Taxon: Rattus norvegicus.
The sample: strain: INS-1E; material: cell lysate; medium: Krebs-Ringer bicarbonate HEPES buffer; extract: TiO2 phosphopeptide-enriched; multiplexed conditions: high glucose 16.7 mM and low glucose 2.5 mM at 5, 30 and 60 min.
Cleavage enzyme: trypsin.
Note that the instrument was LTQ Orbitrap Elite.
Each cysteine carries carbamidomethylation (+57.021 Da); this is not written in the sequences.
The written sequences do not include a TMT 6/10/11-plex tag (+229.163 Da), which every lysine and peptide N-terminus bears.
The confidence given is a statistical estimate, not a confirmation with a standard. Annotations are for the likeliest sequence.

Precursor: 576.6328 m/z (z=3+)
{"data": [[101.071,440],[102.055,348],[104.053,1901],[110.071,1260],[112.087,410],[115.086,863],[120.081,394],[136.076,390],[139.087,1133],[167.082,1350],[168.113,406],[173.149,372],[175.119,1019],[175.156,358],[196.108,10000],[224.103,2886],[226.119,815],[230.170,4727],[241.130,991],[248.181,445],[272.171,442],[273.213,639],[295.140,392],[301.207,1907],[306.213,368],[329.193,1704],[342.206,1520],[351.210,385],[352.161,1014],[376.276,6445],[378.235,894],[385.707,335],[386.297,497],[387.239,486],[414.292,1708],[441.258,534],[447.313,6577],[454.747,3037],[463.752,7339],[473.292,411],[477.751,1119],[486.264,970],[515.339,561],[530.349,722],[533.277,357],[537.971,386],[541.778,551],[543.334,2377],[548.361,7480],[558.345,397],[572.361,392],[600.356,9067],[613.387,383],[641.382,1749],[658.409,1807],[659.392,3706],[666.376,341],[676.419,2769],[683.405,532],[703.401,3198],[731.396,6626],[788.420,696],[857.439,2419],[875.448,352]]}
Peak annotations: 101.071 Q immonium; 102.055 E immonium; 104.053 M immonium; 226.119 internal PQ; 230.170 tag ion; 273.213 a1; 301.207 b1; 376.276 y1; 378.235 y5-H2O++; 386.297 a2; 387.239 y5++; 414.292 b2; 447.313 y2; 515.339 a3; 530.349 y3-H2O; 543.334 b3; 548.361 y3; 572.361 a4; 600.356 b4; 658.409 y4-H2O; 659.392 y4-NH3; 676.419 y4; 703.401 a5; 731.396 b5; 788.420 b6; 857.439 b7-H3PO4
Likeliest peptide: ALEGMGS(ph)PQTAK (0.99)
Calculated mass: 1726.8731 Da; Error: +2.0 ppm; Bonds covered: 11 of 11; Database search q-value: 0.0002; Residues the ladder does not order: none